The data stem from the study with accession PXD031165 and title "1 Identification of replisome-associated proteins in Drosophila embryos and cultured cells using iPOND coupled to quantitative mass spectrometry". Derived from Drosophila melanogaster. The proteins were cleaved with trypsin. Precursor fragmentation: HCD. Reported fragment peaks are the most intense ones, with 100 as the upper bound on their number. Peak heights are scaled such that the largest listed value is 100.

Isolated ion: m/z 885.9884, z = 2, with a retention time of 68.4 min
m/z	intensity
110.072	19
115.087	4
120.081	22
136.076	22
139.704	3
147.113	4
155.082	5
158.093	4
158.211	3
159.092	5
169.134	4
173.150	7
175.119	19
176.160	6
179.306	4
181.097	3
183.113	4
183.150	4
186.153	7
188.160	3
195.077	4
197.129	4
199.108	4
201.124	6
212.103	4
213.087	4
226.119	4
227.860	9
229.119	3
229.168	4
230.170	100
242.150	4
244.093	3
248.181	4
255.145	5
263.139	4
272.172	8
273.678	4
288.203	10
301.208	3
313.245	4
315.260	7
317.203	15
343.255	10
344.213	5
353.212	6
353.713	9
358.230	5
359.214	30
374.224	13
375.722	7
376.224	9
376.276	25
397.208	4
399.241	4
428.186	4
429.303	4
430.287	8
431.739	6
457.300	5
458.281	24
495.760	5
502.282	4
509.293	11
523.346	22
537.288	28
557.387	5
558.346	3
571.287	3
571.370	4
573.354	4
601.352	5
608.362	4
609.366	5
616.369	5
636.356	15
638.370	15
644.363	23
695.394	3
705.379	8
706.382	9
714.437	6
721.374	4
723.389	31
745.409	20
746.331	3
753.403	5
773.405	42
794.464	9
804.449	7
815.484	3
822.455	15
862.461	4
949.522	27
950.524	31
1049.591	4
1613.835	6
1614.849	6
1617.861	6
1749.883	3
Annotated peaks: y1 = 376.28, y2 = 523.35, y3 = 638.37, y4 = 753.40, y6 = 949.52, b1 = 317.20, b2 = 374.22, b3 = 537.29, b4 = 636.36, b5 = 723.39, b6 = 822.46, b5-H2O = 705.38, b6-H2O = 804.45, a3 = 509.29, a4 = 608.36, a5 = 695.39, a6 = 794.46, F immonium = 120.08, Y immonium = 136.08, whole tag = 230.17, y6 isotope = 950.52
ID: [TMT6plex]-SGYVSVPVDDFK[TMT6plex]
Match confidence: 0.99
Elemental formula: C76[13C]8H129N15[15N]2O24 | Mass error: +1.0 ppm | Matched intensity: 45% | Bond coverage: 10 of 11 | Protein match: Glucosidase II subunit alpha (GCS2alpha, Q7KMM4) | Location: 770-781 | Neutral mass: 1769.962 Da | Order not fixed by the main ion series: P7-V8